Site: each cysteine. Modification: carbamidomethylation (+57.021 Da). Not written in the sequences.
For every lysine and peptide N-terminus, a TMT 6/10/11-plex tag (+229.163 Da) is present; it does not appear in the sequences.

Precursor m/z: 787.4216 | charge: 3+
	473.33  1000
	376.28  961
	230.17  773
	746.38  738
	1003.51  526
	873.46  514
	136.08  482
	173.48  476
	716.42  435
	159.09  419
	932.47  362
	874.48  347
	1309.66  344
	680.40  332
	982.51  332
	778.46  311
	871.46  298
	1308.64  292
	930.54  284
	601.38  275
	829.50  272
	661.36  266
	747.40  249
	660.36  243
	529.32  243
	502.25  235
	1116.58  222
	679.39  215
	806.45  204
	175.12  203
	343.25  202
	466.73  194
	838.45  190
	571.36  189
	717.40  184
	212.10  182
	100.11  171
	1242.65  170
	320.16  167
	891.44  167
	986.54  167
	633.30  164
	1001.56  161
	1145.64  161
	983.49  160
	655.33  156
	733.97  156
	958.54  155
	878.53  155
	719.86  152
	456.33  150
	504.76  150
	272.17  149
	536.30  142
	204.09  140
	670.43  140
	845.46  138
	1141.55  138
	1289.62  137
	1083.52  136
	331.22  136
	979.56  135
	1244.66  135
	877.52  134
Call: GSDGSIWALGDAATIDQPK (0.99)
Monoisotopic mass: 2359.2425 Da | Mass error: +0.2 ppm | Explained intensity: 39% | Bonds covered: 11 of 18 | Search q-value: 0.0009 | Protein match: NADH:ubiquinone reductase (non-electrogenic) (CHLRE_19g750547v5, A0A2K3CNE3) | Species: Chlamydomonas reinhardtii | Measured neutral mass: 2359.243 Da
Fragment matches: 159.09 [imm W], 230.17 [cleaved tag], 376.28 [y1], 473.33 [y2], 601.38 [y3], 633.30 [b5], 679.39 [y11(2+)], 716.42 [y4], 746.38 [b6], 829.50 [y5], 930.54 [y6], 932.47 [b7], 1003.51 [b8], 1116.58 [b9], 1244.66 [y10]

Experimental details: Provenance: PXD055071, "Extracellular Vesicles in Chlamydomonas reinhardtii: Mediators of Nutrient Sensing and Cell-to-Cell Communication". Taxonomy: Chlamydomonas reinhardtii. The proteins were cleaved with trypsin. Measured on Orbitrap Fusion (HCD).